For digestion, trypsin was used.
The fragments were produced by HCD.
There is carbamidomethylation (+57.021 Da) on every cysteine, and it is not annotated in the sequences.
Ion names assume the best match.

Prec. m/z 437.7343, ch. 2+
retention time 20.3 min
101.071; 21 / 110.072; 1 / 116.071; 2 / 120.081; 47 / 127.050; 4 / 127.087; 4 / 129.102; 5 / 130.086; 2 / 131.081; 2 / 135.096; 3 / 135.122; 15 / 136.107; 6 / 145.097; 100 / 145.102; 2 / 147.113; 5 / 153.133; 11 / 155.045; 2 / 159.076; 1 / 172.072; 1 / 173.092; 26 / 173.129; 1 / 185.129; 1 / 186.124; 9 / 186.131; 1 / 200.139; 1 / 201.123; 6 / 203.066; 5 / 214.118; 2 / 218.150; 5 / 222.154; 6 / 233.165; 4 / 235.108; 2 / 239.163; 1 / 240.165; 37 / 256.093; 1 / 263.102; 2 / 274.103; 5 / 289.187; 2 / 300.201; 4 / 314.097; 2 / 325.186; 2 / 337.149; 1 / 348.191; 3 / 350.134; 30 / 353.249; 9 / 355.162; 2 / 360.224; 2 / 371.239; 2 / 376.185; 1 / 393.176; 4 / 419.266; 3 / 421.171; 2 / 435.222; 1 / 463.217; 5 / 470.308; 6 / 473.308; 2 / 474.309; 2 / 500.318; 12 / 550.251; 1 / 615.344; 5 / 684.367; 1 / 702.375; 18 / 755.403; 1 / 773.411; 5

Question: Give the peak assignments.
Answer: 153.133 (y1 +K[Label:13C(6)]), 240.165 (y2 +S), 353.249 (y3 +I), 500.318 (y4 +F), 615.344 (y5 +D), 702.375 (y6 +S), 773.411 (y7 +A), 173.092 (b2 +TA), 135.122 (y1-18), 136.107 (y1-17), 222.154 (y2-18), 684.367 (y6-18), 755.403 (y7-18), 145.097 (a2), 131.081 (internal AS-28), 159.076 (internal AS), 173.129 (internal IS-28), 201.123 (internal IS), 203.066 (internal SD), 235.108 (internal DF-28), 256.093 (internal ASD-18), 263.102 (internal DF), 274.103 (internal ASD), 348.191 (internal FIS), 350.134 (internal SDF), 376.185 (internal DFI), 421.171 (internal ASDF), 463.217 (internal SDFI), 120.081 (imm F)

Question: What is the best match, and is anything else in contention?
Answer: TASDFISK[Label:13C(6)] [99%]

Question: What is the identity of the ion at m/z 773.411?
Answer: The signal at m/z 773.411 corresponds to y7, namely the last 7 residues (ASDFISK), charge 1+.

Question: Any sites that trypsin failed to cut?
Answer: None were missed.

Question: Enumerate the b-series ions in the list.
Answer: b2.